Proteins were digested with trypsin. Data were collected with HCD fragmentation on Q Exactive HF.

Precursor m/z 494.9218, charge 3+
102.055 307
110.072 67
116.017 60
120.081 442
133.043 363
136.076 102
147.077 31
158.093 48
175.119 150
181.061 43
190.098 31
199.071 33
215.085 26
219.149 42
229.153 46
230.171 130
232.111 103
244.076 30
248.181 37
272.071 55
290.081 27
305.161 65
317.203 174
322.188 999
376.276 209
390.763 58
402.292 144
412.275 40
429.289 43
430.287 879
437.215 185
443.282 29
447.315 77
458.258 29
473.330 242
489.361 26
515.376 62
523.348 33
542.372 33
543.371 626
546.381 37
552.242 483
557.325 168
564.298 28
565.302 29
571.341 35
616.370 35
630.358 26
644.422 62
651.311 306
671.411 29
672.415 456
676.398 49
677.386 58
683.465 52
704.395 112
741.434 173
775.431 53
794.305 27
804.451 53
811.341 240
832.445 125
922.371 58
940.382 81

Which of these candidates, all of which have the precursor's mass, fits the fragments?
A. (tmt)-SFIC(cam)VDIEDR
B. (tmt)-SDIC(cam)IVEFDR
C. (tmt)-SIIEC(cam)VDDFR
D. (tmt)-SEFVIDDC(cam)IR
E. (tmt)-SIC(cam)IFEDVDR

C

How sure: secure
Assigned peaks:
175.119 y1
322.188 y2
437.215 y3
552.242 y4
651.311 y5
811.341 y6
940.382 y7
317.203 b1
430.287 b2
543.371 b3
672.415 b4
832.445 b5
158.093 y1-NH3
305.161 y2-NH3
922.371 y7-H2O
412.275 b2-H2O
402.292 a2
515.376 a3
644.422 a4
804.451 a5
272.071 EC(cam)-H2O internal
290.081 EC(cam) internal
102.055 Imm-E
120.081 Imm-F
133.043 Imm-C(cam)
230.171 cleaved tag